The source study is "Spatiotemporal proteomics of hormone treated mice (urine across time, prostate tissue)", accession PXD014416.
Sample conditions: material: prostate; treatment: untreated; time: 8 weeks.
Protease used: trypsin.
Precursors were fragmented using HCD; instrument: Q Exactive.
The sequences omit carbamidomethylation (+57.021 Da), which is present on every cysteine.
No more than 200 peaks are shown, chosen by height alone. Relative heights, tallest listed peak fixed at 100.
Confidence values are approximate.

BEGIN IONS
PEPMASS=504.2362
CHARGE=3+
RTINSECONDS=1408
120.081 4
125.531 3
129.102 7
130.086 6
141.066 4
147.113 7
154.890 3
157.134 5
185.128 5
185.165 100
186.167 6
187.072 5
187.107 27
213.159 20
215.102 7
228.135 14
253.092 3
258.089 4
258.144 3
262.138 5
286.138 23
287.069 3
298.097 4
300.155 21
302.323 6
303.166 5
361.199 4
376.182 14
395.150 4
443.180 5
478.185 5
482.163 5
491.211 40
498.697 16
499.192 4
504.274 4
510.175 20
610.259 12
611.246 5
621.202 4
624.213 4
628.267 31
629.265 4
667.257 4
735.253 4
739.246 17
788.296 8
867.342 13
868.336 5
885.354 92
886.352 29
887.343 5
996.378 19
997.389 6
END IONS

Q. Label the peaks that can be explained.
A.
147.113,y1
262.138,y2
376.182,y3
491.211,y4
628.267,y5
788.296,y6
885.354,y7
443.180,y7++
213.159,b2
129.102,y1-H2O
130.086,y1-NH3
610.259,y5-H2O
611.246,y5-NH3
867.342,y7-H2O
996.378,y8-NH3
498.697,y8-NH3++
185.165,a2
157.134,internal LA-CO
185.128,internal LA
187.072,internal AD
187.107,internal DV-CO
215.102,internal DV
228.135,internal VQ
253.092,internal HD
258.089,internal PC
286.138,internal ADV
298.097,internal CH
300.155,internal LAD
395.150,internal PCH
482.163,internal HDND
510.175,internal PCHD
739.246,internal PCHDND
186.167,a2 13C
629.265,y5 13C
886.352,y7 13C
997.389,y8-NH3 13C

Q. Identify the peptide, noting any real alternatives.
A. VLADVQPCHDNDK
Conf.: very strong, 99%
Could also be: none in contention

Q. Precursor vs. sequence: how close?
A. The error is -0.9 ppm relative to the theoretical m/z of 504.2367.